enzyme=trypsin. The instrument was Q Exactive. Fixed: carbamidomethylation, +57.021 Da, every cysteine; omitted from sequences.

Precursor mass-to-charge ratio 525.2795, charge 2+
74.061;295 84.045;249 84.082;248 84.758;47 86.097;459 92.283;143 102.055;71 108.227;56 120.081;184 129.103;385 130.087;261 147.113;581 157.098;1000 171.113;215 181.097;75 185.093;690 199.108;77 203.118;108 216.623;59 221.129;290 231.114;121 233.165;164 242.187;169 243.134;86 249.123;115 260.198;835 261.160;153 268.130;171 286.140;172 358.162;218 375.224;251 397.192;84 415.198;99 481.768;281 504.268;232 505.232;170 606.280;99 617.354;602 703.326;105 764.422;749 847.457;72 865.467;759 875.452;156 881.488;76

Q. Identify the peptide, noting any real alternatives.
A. {"SPTFLEDLK": "high"}

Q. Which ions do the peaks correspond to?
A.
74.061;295 [imm(T)] 84.045;249 [imm(E-H2O)] 84.082;248 [imm(K-NH3)] 84.758;47 [none] 86.097;459 [imm(L/I)] 92.283;143 [none] 102.055;71 [imm(E)] 108.227;56 [none] 120.081;184 [imm(F)] 129.103;385 [y1-H2O] 130.087;261 [y1-NH3] 147.113;581 [y1] 157.098;1000 [a2] 171.113;215 [int. PT-CO] 181.097;75 [int. PT-H2O] 185.093;690 [b2] 199.108;77 [int. PT] 203.118;108 [none] 216.623;59 [none] 221.129;290 [int. TF-CO] 231.114;121 [int. TF-H2O] 233.165;164 [int. FL-CO] 242.187;169 [y2-H2O] 243.134;86 [int. LE] 249.123;115 [int. TF] 260.198;835 [y2] 261.160;153 [int. FL] 268.130;171 [b3-H2O] 286.140;172 [b3] 358.162;218 [int. LED] 375.224;251 [y3] 397.192;84 [none] 415.198;99 [b4-H2O] 481.768;281 [y8²⁺] 504.268;232 [y4] 505.232;170 [int. FLED] 606.280;99 [none] 617.354;602 [y5] 703.326;105 [none] 764.422;749 [y6] 847.457;72 [y7-H2O] 865.467;759 [y7] 875.452;156 [none] 881.488;76 [none]

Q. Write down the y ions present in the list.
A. y1, y2, y3, y4, y5, y6, y7 and y8.